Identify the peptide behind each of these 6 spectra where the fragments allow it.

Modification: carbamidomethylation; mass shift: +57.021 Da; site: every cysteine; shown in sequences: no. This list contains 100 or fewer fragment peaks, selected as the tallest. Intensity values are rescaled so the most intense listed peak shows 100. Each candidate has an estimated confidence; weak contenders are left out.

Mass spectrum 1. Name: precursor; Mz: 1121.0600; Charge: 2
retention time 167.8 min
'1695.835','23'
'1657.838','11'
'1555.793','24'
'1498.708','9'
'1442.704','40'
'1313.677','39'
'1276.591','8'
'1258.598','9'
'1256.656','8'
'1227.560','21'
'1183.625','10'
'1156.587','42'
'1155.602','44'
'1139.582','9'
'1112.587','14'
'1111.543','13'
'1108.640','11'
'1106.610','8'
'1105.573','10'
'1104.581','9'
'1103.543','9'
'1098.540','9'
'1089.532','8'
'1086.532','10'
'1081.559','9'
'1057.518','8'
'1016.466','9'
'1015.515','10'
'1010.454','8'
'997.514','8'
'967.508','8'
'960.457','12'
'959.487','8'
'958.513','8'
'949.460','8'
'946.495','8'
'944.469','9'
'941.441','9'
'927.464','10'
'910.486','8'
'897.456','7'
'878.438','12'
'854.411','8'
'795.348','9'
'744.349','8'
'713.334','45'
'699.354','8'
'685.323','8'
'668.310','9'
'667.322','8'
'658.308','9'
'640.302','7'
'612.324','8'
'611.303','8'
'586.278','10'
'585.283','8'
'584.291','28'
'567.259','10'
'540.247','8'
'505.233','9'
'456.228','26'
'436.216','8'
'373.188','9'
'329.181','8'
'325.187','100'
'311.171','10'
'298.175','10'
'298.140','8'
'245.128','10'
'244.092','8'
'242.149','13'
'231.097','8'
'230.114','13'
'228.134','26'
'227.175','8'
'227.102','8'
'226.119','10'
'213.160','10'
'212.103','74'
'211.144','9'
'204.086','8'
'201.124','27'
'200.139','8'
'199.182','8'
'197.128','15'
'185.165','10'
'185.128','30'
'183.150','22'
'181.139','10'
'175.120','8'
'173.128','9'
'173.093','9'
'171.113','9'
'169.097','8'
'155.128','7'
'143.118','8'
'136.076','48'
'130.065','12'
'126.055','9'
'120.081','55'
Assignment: PNLMQTLEGTPVFVHAGPFAN at M+1 - 90%
Fragment assignments:
mz,ion
120.081,Imm-F
212.103,b2
226.119,int(AGP)
298.175,int(TPV)
325.187,b3
373.188,int(LMQ)
456.228,b4
505.233,y5
567.259,b5-NH3
584.291,b5
667.322,b6-H2O
668.310,b6-NH3
685.323,b6
713.334,y7
927.464,b8
949.460,y18-H2O 2+
959.487,y9
1111.543,precursor-H2O 2+
1155.602,y11
1256.656,y12
1313.677,y13
1442.704,y14
1555.793,y15

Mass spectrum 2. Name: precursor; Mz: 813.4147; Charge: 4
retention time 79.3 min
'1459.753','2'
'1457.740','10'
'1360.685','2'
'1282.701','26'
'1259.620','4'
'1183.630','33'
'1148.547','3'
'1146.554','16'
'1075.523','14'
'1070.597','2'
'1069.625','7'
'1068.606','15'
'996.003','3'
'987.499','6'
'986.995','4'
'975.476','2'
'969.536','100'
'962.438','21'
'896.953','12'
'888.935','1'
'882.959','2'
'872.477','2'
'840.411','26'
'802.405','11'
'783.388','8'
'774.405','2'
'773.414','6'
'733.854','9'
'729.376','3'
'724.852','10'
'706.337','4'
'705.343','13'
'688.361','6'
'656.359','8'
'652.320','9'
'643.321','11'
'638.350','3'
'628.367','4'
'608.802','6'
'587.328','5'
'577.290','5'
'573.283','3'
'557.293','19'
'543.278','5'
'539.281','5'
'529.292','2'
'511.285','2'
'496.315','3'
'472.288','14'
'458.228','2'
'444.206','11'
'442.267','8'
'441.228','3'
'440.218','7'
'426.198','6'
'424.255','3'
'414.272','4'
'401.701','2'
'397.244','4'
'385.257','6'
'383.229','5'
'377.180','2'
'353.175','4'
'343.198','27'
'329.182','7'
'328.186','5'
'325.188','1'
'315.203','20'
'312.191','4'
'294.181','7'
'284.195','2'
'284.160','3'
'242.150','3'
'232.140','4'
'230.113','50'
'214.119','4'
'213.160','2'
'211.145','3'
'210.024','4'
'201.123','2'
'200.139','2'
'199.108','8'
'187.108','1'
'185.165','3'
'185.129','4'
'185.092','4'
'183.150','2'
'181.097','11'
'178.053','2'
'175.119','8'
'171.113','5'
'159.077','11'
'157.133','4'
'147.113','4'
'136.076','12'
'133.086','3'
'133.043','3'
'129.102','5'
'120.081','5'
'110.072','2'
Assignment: PRADHQPLTEASYVNLPTIALCNTDSPLR at M+1 - 90%
Fragment assignments:
mz,ion
110.072,Imm-H
133.043,Imm-C(cam)
136.076,Imm-Y
175.119,y1
294.181,int(PLT-H2O)
312.191,int(PLT)
325.188,int(NLP)
353.175,b6 2+
377.180,int(YVN)
383.229,int(PTIA)
385.257,y3
401.701,b7 2+
424.255,int(VNLP)
472.288,y4
496.315,int(PTIAL)
573.283,b10 2+
577.290,b5
608.802,b11 2+
643.321,b12-H2O 2+
652.320,b12 2+
688.361,y6
705.343,b6
724.852,b13-H2O 2+
729.376,y13 2+
733.854,b13 2+
774.405,a7
783.388,b14 2+
802.405,b7
840.411,b15 2+
896.953,b16 2+
962.438,y8
986.995,b18-H2O 2+
987.499,b18-NH3 2+
996.003,b18 2+
1075.523,y9
1146.554,y10
1360.685,y12
1457.740,y13

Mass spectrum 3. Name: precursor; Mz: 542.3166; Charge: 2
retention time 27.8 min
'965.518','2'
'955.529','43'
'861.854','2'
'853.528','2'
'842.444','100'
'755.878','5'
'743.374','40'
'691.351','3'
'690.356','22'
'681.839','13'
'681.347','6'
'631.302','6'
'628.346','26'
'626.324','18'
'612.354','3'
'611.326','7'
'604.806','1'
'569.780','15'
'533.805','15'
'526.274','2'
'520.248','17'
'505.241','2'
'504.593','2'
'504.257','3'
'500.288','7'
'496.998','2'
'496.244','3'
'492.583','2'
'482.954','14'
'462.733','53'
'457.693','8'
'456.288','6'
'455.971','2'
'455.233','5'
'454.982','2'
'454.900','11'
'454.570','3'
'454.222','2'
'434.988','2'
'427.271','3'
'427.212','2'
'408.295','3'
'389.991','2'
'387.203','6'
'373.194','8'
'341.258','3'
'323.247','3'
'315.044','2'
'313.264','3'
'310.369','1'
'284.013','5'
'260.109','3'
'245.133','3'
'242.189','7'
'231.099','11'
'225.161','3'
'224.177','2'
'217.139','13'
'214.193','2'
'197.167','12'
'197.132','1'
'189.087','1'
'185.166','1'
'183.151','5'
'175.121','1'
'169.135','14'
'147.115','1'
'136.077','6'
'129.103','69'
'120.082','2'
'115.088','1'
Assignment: KIVDQIRPD - 99%
Fragment assignments:
mz,ion
214.193,a2
224.177,b2-H2O
225.161,b2-NH3
231.099,y2
242.189,b2
313.264,a3
323.247,b3-H2O
341.258,b3
387.203,y3
427.271,b7 2+
456.288,b4
500.288,y4
533.805,precursor-NH3 2+
611.326,y5-NH3
628.346,y5
743.374,y6
842.444,y7
853.528,b7
955.529,y8

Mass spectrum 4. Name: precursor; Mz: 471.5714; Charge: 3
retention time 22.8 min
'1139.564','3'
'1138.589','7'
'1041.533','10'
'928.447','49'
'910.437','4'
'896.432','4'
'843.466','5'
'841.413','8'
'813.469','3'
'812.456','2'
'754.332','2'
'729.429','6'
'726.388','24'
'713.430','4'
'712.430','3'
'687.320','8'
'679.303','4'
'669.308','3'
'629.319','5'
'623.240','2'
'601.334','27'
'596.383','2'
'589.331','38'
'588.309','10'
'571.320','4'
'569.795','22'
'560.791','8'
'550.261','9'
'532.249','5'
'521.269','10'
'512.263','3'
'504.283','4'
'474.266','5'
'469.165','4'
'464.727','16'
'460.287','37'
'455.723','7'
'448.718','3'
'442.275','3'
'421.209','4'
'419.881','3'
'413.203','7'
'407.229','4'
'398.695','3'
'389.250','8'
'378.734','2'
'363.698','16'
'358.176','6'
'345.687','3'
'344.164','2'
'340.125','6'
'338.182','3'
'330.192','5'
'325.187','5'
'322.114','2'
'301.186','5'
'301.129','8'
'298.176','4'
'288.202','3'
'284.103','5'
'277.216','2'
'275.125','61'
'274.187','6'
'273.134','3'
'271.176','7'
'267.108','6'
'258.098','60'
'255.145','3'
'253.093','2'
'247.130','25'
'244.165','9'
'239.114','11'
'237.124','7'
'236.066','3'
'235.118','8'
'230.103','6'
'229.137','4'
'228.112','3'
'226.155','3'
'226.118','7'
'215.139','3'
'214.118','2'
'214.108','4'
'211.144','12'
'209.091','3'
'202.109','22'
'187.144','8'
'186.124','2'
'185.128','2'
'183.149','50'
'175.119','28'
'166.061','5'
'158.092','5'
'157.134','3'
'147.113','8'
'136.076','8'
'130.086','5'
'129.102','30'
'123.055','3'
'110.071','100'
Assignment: HHPISDHEATLR - 50%; alternatively HHPLSDHEATLR - 50%
I/L variants: identical fragment masses.
Fragment assignments (top candidate):
mz,ion
110.071,Imm-H
158.092,y1-NH3
175.119,y1
183.149,int(PI-CO)
186.124,y3-H2O 2+
187.144,int(TL-CO)
211.144,int(PI)
215.139,int(TL)
235.118,int(HP)
239.114,int(HE-CO)
247.130,a2
253.093,int(DH)
267.108,int(HE)
271.176,y2-NH3
275.125,b2
288.202,y2
298.176,int(PIS)
322.114,int(SDH-H2O)
340.125,int(SDH)
344.164,b6 2+
363.698,y6 2+
389.250,y3
413.203,int(PISD)
421.209,y7 2+
442.275,y4-H2O
455.723,y8-H2O 2+
460.287,y4
464.727,y8 2+
469.165,int(SDHE)
512.263,y9-H2O 2+
521.269,y9 2+
550.261,int(PISDH)
560.791,y10-H2O 2+
569.795,y10 2+
571.320,y5-H2O
589.331,y5
629.319,y11-H2O 2+
669.308,b6-H2O
679.303,int(PISDHE)
687.320,b6
726.388,y6
841.413,y7
910.437,y8-H2O
928.447,y8
1041.533,y9
1138.589,y10

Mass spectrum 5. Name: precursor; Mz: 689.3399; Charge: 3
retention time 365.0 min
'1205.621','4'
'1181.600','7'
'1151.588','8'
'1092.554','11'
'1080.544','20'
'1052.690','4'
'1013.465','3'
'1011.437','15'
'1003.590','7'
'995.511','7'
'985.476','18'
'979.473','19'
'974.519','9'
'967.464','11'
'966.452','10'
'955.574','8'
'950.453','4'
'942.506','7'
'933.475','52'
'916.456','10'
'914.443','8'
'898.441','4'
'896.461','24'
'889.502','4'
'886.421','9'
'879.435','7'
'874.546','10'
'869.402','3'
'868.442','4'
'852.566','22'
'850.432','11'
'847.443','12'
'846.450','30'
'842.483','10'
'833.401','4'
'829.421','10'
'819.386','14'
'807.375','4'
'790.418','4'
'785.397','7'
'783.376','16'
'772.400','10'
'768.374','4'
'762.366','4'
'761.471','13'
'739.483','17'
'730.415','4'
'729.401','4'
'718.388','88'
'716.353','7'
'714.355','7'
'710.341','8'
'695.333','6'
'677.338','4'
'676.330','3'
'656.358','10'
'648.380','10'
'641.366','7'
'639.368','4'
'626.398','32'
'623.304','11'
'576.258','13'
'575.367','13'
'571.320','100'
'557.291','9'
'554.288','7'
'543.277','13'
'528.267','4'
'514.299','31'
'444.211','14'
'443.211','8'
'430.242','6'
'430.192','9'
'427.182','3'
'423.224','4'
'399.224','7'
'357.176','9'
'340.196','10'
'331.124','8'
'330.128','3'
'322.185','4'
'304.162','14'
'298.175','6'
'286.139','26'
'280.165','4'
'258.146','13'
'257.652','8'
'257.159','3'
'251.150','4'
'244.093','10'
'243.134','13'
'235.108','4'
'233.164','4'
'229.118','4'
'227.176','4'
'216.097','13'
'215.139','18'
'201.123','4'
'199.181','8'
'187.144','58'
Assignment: VSNELLEEAFSQFGPIER at M+1 - 90%
Fragment assignments:
mz,ion
257.652,y4 2+
304.162,y2
330.128,int(EEA)
331.124,int(SNE)
357.176,int(NEL)
430.192,b4
443.211,int(LEEA)
444.211,int(SNEL)
514.299,y4
543.277,b5
554.288,y5-NH3
571.320,y5
656.358,b6
718.388,y6
768.374,b7-NH3
785.397,b7
829.421,y7-NH3
846.450,y7
914.443,b8
916.456,y8-NH3
933.475,y8
967.464,b9-H2O
985.476,b9
1080.544,y9
1151.588,y10

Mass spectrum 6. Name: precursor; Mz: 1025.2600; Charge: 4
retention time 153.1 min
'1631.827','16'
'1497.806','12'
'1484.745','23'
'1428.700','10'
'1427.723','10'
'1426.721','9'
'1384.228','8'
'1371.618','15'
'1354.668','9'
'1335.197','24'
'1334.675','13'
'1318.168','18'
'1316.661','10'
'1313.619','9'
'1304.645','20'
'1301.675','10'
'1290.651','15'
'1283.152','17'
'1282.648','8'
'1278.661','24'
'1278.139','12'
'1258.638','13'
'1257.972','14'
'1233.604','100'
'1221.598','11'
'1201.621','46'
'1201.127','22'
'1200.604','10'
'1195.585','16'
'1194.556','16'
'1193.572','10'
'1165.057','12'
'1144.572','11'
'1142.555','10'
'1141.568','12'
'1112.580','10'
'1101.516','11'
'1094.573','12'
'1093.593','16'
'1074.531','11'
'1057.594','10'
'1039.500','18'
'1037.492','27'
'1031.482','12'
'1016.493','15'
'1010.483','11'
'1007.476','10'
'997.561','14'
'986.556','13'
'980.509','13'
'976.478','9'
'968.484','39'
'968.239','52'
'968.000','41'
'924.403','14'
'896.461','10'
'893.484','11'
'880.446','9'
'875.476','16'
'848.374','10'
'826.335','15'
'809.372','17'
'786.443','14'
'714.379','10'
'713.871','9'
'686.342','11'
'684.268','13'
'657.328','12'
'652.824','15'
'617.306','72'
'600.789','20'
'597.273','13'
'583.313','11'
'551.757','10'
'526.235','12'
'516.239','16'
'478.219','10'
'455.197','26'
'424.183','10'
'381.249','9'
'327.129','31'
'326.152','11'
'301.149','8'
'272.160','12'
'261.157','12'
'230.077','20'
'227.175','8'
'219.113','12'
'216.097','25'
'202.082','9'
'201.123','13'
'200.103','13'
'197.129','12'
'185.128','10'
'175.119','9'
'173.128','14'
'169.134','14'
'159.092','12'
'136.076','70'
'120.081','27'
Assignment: NDPPMEAAGFTAQVIILNHPGQISAGYAPVLDCHTAHIA at M+1 - 90%
Fragment assignments:
mz,ion
120.081,Imm-F
136.076,Imm-Y
185.128,y2-H2O
200.103,int(AAG)
202.082,a2
216.097,int(SAG)
230.077,b2
272.160,int(ISA)
301.149,int(TAQ)
326.152,int(PPM)
327.129,b3
381.249,int(APVL)
424.183,b4
455.197,int(PPME)
526.235,int(PPMEA)
597.273,int(PPMEAA)
617.306,y11 2+
652.824,y12 2+
684.268,b6
809.372,y7
826.335,b8
924.403,y8
1010.483,b19 2+
1037.492,y9
1039.500,y20 2+
1142.555,b22-H2O 2+
1165.057,y22 2+
1221.598,y23 2+
1233.604,y11
1278.139,y24 2+
1304.645,y12
1334.675,y25 2+
1384.228,y26 2+

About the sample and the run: The analysed material came from Homo sapiens. Fragment ions were generated by HCD.